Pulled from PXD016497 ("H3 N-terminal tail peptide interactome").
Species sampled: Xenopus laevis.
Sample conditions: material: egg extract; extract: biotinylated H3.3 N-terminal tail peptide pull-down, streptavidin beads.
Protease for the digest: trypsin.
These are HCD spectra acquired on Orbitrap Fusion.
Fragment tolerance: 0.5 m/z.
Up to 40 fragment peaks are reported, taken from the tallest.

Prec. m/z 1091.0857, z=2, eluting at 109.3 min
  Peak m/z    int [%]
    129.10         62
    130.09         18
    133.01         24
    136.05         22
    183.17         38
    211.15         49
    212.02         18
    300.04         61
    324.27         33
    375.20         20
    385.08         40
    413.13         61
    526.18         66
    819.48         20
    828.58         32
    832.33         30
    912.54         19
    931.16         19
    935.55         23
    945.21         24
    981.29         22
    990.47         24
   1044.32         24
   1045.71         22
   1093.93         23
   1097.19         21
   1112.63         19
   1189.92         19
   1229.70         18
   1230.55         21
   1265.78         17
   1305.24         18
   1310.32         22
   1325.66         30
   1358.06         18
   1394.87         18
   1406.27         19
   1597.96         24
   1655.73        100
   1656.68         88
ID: SDPILPNTDAIVLAESAVLDK (fairly confident)
Modifications: none | Molecular formula: C96H161N23O34 | Monoisotopic mass: 2180.1576 Da | Precursor mass error: -0.4 ppm | Measured neutral mass: 2180.157 Da | Residues the ladder does not order: S1-D2, P6-I11, V12-L13, A14-V18, L19-K21
Annotation: 129.10 is y1-H2O | 300.04 is b3 | 375.20 is y3 | 385.08 is a4 | 413.13 is b4 | 526.18 is b5 | 819.48 is y16-H2O^2 | 828.58 is y16^2 | 832.33 is y8 | 990.47 is y19^2 | 1044.32 is y10 | 1325.66 is y13-H2O | 1655.73 is y16 | 1656.68 is y16 isotope